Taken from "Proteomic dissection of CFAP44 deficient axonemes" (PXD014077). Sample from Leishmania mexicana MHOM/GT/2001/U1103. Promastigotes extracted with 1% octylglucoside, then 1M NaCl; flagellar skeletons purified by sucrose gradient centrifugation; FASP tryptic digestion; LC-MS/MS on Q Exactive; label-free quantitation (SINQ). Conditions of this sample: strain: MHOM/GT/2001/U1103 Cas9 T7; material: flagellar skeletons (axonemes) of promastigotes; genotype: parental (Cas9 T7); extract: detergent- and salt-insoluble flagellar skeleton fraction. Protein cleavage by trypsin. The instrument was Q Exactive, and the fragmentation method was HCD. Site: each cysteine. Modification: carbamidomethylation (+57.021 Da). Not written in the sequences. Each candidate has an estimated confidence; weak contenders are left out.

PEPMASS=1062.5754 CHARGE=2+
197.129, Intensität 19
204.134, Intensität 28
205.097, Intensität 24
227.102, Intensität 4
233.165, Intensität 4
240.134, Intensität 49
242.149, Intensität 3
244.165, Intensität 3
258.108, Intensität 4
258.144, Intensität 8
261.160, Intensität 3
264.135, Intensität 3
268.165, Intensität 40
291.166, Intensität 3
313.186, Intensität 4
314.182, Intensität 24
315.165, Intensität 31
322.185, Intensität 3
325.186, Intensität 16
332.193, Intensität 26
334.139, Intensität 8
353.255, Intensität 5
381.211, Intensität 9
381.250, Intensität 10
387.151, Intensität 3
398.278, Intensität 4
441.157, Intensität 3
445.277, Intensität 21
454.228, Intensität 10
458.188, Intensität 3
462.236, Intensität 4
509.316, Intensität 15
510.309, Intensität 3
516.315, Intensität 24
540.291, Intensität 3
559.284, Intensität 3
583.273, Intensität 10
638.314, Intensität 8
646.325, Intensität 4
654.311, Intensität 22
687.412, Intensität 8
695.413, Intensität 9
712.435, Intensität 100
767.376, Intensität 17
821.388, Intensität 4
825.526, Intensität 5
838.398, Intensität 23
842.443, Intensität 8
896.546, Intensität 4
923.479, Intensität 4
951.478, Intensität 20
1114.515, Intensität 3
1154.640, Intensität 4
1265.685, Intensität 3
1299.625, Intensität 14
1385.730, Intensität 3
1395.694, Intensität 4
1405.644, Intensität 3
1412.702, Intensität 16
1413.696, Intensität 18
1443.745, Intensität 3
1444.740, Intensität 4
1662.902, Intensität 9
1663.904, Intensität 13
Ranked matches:
1) GFEKPSPVQEEAIPVALQGK (almost certain, 99%)
Modified residues: none
Chemical formula: C96H154N24O30
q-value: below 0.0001
Organism: Leishmania mexicana
Stretches of unproven order: G1-F2, P7-V8, P14-V15, G19-K20
Annotation:
  712.435 y(7)
  240.134 int(EK-H2O)
  268.165 int(PVA)
  315.165 y(3)-NH3
  204.134 y(2)
  332.193 y(3)
  314.182 y(3)-H2O
  205.097 b(2)
  516.315 y(5)
  654.311 int(PVQEEA)
  445.277 y(4)
  197.129 int(PV)
  1413.696 b(13) iso1
  1412.702 b(13)
  325.186 int(PVQ)
  1299.625 b(12)
  1663.904 y(16) iso1
  381.250 int(AIPV)
  454.228 int(PVQE)
  583.273 int(PVQEE)
  695.413 y(7)-NH3
  381.211 int(PSPV)
  1662.902 y(16)
  334.139 b(3)
  638.314 int(PSPVQE)
  842.443 b(8)
  258.144 int(EK)
  825.526 y(8)
  896.546 y(9)
  258.108 int(QE)
  1395.694 b(13)-NH3
  313.186 int(KPS)
  462.236 b(4)
  1154.640 y(11)
  646.325 b(6)
  559.284 b(5)
  458.188 int(QEEA)
  242.149 int(LQ)
  387.151 int(QEE)
  1265.685 y(12)-NH3